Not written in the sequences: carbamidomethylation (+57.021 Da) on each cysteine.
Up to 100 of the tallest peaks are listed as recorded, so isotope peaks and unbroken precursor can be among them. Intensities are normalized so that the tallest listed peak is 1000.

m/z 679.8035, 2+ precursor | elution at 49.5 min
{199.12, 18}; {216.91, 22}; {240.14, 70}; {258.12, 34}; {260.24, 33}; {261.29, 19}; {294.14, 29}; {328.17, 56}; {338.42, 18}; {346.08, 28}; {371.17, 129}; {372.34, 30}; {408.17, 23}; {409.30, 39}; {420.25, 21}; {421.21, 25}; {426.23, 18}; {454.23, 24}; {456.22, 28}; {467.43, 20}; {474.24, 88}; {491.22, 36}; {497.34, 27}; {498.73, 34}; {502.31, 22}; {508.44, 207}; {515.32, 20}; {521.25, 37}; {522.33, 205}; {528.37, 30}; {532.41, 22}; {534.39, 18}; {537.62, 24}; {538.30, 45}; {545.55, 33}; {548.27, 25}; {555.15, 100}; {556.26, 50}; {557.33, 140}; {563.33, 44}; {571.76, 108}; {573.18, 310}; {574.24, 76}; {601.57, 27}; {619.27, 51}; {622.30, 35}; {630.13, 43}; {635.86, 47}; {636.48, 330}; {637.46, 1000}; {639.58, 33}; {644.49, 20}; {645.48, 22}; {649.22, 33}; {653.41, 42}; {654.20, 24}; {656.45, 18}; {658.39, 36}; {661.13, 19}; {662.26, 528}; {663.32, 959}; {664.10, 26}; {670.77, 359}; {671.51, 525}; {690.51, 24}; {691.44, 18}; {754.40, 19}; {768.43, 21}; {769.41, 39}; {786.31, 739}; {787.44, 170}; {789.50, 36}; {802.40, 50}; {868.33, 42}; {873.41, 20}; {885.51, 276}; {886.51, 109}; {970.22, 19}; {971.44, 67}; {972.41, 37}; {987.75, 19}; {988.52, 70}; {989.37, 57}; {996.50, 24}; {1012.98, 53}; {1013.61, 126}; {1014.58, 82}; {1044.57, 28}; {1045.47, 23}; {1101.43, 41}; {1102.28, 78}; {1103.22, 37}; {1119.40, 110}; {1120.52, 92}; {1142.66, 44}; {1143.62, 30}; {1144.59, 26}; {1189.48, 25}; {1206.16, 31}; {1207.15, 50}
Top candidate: DTEQVDNWMSK(+6) (confidence 99%)
Mods: a heavy SILAC label on K11
Molecular formula: C50[13C]6H85N15O22S
Backbone bonds with an ion: 7 of 10
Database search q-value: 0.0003
From protein: Spectrin alpha chain, non-erythrocytic 1 (Sptan1, P16546)
Observed mass: 1357.592 Da
Residues the ladder does not order: D1-T2, D6-N7, S10-K11
Assigned peaks: 199.12 -> b2-H2O; 240.14 -> y2; 328.17 -> b3-H2O; 346.08 -> b3; 371.17 -> y3; 372.34 -> y3 iso1; 456.22 -> b4-H2O; 474.24 -> b4; 555.15 -> b5-H2O; 557.33 -> y4; 571.76 -> y9^2; 573.18 -> b5; 574.24 -> b5 iso1; 653.41 -> y5-H2O; 670.77 -> precursor-H2O^2; 768.43 -> y6-H2O; 769.41 -> y6-NH3; 786.31 -> y6; 787.44 -> y6 iso1; 802.40 -> b7; 885.51 -> y7; 886.51 -> y7 iso1; 971.44 -> b8-NH3; 972.41 -> b8-NH3 iso1; 988.52 -> b8; 996.50 -> y8-NH3; 1013.61 -> y8; 1014.58 -> y8 iso1; 1101.43 -> b9-H2O; 1119.40 -> b9; 1120.52 -> b9 iso1; 1142.66 -> y9; 1143.62 -> y9 iso1; 1189.48 -> b10-NH3

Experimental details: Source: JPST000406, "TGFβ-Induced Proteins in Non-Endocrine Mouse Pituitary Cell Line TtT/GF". organism=Mus musculus. Sample conditions: strain: TtT/GF; material: cultured cells; silac mix: vehicle (light) and SB431542 TGFβ receptor I inhibitor (heavy); fraction: fraction 1. The protein sample was treated with trypsin for digestion. Tandem mass spectra were obtained on LTQ Orbitrap. The fragment scans are low resolution (about ±0.5 m/z).